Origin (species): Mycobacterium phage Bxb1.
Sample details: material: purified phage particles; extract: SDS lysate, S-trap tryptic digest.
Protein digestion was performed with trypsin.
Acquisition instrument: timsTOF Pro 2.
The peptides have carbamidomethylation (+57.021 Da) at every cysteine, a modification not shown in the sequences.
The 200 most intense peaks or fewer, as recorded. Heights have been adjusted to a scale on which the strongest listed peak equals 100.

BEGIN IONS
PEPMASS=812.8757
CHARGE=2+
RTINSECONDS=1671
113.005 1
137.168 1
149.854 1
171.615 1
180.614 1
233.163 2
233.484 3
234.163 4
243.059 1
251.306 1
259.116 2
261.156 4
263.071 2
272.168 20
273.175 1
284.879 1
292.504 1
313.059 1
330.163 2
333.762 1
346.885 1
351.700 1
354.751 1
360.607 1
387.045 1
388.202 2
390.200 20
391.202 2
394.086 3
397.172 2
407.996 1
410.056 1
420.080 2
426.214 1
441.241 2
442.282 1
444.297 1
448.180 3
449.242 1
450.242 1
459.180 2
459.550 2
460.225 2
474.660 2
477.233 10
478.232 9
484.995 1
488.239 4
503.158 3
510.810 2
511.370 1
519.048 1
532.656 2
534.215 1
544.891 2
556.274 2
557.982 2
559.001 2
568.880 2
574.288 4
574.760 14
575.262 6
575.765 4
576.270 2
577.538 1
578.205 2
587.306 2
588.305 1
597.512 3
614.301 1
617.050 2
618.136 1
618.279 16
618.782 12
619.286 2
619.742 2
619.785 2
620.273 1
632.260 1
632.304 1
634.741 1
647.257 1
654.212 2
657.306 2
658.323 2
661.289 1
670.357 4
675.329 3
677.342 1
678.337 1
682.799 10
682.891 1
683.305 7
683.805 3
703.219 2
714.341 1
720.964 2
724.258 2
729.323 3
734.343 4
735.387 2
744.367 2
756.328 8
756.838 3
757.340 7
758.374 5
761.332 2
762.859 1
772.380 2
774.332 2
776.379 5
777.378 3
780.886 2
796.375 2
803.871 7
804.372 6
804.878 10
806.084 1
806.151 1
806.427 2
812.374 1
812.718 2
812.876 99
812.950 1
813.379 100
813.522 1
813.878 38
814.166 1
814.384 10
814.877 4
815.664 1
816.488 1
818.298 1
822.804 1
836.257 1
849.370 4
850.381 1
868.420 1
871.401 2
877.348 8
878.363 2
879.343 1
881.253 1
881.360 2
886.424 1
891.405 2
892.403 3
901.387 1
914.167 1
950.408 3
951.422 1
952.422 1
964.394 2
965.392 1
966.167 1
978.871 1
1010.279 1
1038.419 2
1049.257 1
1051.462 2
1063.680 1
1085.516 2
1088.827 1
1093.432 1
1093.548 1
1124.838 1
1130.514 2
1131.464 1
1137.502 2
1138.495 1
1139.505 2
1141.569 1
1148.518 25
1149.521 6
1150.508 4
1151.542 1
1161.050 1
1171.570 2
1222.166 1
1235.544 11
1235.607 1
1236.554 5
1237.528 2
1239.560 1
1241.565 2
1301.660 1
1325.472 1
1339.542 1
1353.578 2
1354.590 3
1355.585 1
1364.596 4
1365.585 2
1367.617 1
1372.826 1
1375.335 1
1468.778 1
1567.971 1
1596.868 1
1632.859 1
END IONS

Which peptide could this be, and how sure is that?
LFESPTTDM(ox)VTDPR (99%)

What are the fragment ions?
233.163 is a2, 261.156 is b2, 272.168 is y2, 273.175 is y2 iso1, 390.200 is b3, 391.202 is b3 iso1, 477.233 is b4, 488.239 is y4, 556.274 is b5-H2O, 574.288 is b5, 574.760 is y10++, 575.262 is y10++ iso1, 575.765 is y10++ iso2, 576.270 is y10++ iso3, 587.306 is y5, 618.279 is y11++, 618.782 is y11++ iso1, 619.286 is y11++ iso2, 619.785 is y11++ iso3, 657.306 is b6-H2O, 675.329 is b6, 682.799 is y12++, 683.305 is y12++ iso1, 683.805 is y12++ iso2, 734.343 is y6, 756.328 is y13++, 758.374 is b7-H2O, 776.379 is b7, 777.378 is b7 iso1, 803.871 is parent-H2O++, 804.372 is parent-H2O++ iso1, 804.878 is parent-H2O++ iso2, 812.876 is parent++, 813.379 is parent++ iso1, 813.878 is parent++ iso2, 814.384 is parent++ iso3, 849.370 is y7, 886.424 is y8-CH4SO, 891.405 is b8, 950.408 is y8, 1038.419 is b9, 1051.462 is y9, 1130.514 is y10-H2O, 1137.502 is b10, 1138.495 is b10 iso1, 1139.505 is b10 iso2, 1148.518 is y10, 1149.521 is y10 iso1, 1235.544 is y11, 1236.554 is y11 iso1, 1353.578 is b12, 1354.590 is b12 iso1, 1355.585 is b12 iso2, 1364.596 is y12

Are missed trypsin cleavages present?
No, none.